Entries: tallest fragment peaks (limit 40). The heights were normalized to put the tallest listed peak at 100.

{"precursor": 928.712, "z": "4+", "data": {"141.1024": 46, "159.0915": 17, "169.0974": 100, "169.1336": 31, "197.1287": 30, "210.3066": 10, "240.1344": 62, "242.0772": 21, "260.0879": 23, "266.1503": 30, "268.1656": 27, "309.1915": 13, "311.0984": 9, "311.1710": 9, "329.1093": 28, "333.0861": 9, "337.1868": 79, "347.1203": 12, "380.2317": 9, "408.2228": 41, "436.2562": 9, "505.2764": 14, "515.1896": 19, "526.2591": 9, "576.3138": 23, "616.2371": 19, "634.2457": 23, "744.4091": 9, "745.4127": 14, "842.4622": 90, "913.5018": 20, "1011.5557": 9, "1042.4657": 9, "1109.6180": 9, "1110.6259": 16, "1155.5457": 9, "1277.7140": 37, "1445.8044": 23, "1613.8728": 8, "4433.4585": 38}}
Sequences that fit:
1. (cam)-DSSWTPATANALC(cam)DGALAPAAPAPAPAPVAPPVVSSEK (prob. 35%)
What each peak is:
y8	842.4622
PAAP internal	337.1868
APA internal	240.1344
PAAPA internal	408.2228
y13	1277.7140
PAP internal	266.1503
b3-H2O	329.1093
APV internal	268.1656
b2	260.0879
y15	1445.8044
b5	634.2457
b2-H2O	242.0772
y9	913.5018
b4-H2O	515.1896
b5-H2O	616.2371
imm W	159.0915
y7	745.4127
PAAPAP internal	505.2764
b3	347.1203
C(cam)DG internal	333.0861
y11	1109.6180
PATANA internal	526.2591
PAPVA internal	436.2562
APAA internal	311.1710
y17	1613.8728

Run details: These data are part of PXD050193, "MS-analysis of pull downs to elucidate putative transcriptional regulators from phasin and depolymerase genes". Sampled organism(s): Cupriavidus necator H16. The sample: strain: Re2058/pCB113 (derived from H16); material: promoter pull-down eluate from crude protein extract; medium: mineral salts medium with canola oil and urea; treatment: promoter DNA pull-down. Proteolytic enzyme: trypsin. Acquired on Q Exactive HF. These are deconvoluted peaks, so an ion of higher charge, the precursor included, can appear at its 1+ m/z.